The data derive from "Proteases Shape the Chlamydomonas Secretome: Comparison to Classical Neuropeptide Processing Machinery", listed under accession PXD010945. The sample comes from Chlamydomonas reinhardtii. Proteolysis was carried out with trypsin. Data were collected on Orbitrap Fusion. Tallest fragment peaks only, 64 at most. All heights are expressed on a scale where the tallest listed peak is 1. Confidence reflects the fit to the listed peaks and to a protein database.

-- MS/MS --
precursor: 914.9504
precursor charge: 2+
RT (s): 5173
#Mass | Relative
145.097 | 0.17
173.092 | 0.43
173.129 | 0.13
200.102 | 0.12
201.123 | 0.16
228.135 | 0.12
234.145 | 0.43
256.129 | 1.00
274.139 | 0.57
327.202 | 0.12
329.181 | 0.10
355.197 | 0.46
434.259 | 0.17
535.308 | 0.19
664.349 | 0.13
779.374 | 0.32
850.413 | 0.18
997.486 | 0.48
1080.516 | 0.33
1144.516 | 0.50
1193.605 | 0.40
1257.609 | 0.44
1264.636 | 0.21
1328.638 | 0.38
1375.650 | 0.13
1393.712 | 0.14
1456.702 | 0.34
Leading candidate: TATVQAIM(ox)FADETTVSK
Confidence: very high, 99%
Also possible: none in contention
Mods: oxidation on M8
Chemical formula: C78H129N19O29S
From protein: aspartate--tRNA ligase (CHLRE_06g279150v5, A8J1X8)
Position in protein: 124-140
Peak identities: 234.145 y2 +SK | 434.259 y4 +TV | 535.308 y5 +T | 664.349 y6 +E | 779.374 y7 +D | 850.413 y8 +A | 997.486 y9 +F | 1144.516 y10 +M(ox) | 1257.609 y11 +I | 1328.638 y12 +A | 1456.702 y13 +Q | 173.092 b2 +TA | 274.139 b3 +T | 1080.516 y10-CH4SO | 1193.605 y11-CH4SO | 1264.636 y12-CH4SO | 256.129 b3-H2O | 355.197 b4-H2O | 145.097 a2 | 173.129 int TV-CO | 200.102 int QA | 201.123 int TV | 228.135 int VQ | 329.181 int TVQ